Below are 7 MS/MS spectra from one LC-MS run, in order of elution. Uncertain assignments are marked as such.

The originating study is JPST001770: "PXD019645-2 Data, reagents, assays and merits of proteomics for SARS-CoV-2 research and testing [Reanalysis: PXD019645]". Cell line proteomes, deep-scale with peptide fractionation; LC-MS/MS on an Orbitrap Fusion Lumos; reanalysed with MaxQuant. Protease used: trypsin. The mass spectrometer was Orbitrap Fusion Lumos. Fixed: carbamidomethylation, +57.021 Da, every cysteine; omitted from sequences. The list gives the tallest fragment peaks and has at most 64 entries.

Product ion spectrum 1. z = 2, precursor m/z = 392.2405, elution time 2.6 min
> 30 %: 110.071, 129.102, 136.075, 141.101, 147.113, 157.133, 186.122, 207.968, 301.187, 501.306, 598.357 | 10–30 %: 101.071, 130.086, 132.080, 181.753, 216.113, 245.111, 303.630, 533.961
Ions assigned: y1-H2O = 129.102 | y1-NH3 = 130.086 | y1 = 147.113 | b2 = 186.122 | y4 = 501.306 | y5 = 598.357
Peptide call: KGPEKPK (55%) or something else (45%)
Measured neutral mass: 782.466 Da

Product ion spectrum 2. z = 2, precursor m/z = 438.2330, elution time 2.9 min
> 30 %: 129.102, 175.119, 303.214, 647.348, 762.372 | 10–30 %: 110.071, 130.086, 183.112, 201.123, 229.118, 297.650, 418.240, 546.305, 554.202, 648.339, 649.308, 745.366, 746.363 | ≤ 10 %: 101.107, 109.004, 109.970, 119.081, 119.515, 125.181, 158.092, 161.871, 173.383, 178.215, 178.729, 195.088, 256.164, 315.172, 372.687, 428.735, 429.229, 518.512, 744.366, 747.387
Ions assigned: immonium K = 101.107 | y1-NH3 = 158.092 | y1 = 175.119 | a2 = 201.123 | b2 = 229.118 | y2 = 303.214 | y5-H2O++ = 315.172 | y6-H2O++ = 372.687 | prec-H2O++ = 429.229 | y5 = 647.348 | y6-H2O = 744.366 | y6 = 762.372
Peptide call: LDTENKR (85%) or something else (15%)
Modifications: none; Monoisotopic mass: 874.4508 Da; Bond coverage: 4 of 6; Measured neutral mass: 874.451 Da

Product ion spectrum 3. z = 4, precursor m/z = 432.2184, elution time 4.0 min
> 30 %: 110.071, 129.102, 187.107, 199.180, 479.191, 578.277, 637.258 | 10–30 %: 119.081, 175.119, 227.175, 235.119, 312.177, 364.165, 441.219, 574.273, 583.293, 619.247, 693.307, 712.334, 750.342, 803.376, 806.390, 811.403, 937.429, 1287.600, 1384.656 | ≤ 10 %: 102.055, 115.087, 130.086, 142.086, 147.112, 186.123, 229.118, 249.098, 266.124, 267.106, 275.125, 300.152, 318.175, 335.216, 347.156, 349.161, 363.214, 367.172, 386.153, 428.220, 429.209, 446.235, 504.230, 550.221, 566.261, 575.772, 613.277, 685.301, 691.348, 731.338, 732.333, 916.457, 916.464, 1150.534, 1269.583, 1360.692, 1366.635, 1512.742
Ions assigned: none
Peptide call: no confident match
Measured neutral mass: 1724.844 Da

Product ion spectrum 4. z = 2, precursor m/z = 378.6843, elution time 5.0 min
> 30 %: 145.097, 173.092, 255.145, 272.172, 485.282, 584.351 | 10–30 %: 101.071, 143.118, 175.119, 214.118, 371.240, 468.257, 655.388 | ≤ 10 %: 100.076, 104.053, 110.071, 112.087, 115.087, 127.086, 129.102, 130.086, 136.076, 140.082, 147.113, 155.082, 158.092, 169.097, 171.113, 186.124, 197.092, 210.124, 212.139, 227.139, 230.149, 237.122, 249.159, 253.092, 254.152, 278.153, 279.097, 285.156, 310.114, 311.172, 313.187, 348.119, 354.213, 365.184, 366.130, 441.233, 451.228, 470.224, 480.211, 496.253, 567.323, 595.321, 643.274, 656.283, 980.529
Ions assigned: none
Peptide call: unknown
Measured neutral mass: 755.354 Da

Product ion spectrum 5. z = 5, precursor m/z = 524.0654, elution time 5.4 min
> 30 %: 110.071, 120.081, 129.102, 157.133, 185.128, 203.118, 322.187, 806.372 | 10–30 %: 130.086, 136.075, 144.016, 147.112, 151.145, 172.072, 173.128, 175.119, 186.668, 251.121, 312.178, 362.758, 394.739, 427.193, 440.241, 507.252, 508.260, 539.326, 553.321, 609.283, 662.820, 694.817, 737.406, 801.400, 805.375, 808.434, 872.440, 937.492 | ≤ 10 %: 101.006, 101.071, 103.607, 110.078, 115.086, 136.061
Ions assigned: none
Peptide call: not identified
Measured neutral mass: 2615.291 Da

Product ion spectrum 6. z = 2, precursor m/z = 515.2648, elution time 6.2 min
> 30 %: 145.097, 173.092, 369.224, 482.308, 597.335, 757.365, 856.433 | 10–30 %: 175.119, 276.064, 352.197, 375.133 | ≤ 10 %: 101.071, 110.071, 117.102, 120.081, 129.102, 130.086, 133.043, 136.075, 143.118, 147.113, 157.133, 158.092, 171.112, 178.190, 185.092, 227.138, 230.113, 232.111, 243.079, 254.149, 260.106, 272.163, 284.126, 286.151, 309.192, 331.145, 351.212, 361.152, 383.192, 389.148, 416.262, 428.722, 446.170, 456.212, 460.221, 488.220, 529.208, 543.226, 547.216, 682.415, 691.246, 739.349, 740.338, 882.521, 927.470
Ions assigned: none
Peptide call: no confident match
Measured neutral mass: 1028.515 Da

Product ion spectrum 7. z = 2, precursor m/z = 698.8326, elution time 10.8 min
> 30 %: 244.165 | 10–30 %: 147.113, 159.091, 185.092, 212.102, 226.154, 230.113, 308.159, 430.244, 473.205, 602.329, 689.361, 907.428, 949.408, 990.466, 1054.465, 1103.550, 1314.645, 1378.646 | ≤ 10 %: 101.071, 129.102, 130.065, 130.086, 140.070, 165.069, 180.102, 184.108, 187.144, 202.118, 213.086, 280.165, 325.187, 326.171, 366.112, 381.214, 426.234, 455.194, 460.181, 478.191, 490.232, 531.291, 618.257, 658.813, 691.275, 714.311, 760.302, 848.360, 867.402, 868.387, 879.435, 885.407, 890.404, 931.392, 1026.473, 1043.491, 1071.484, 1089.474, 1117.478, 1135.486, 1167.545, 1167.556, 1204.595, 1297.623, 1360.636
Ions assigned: none
Peptide call: unknown
Measured neutral mass: 1395.651 Da